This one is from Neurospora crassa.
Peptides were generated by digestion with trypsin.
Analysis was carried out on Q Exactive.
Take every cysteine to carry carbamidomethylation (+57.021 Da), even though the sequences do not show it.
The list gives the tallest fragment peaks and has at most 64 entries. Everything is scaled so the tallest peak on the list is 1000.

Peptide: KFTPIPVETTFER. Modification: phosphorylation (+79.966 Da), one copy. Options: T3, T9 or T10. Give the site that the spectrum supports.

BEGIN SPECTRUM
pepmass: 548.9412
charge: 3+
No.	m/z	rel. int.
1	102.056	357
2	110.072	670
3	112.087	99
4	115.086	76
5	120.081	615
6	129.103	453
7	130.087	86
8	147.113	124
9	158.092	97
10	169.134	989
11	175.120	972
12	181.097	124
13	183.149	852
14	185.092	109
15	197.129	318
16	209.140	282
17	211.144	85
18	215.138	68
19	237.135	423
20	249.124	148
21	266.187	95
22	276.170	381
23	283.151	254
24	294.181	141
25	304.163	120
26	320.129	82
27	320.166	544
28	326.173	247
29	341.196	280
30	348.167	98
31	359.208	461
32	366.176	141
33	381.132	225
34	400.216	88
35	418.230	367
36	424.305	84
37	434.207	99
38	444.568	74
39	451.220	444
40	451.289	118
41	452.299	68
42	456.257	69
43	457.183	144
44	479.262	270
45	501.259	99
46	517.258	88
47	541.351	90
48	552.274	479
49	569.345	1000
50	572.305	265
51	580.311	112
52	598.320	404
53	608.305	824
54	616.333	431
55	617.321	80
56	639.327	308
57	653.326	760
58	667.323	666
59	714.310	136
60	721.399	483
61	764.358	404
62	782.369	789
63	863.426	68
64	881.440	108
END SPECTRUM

y5 at 653.326, b5 at 667.323 and y6 at 782.369 can be matched with the modification on T3, but not with it on T9. Fits T3, not T10: y5 at 653.326, b5 at 667.323 and y6 at 782.369. The modification is assigned to T3: KFT[+79.9663]PIPVETTFER.

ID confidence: 99%
Fragment matches: b5-H3PO4 569.35, y1 175.12, y6 782.37, y5 653.33, b5 667.32, immonium F 120.08, y4 552.27, b3-H3PO4 359.21, y6-H2O 764.36, b2 276.17, immonium E 102.06, a5 639.33, PVE internal 326.17, b3 457.18, y2 304.16, y7 881.44, immonium R-NH3 112.09, y3-NH3 434.21, y1-NH3 158.09, b4-H3PO4 456.26, b7 863.43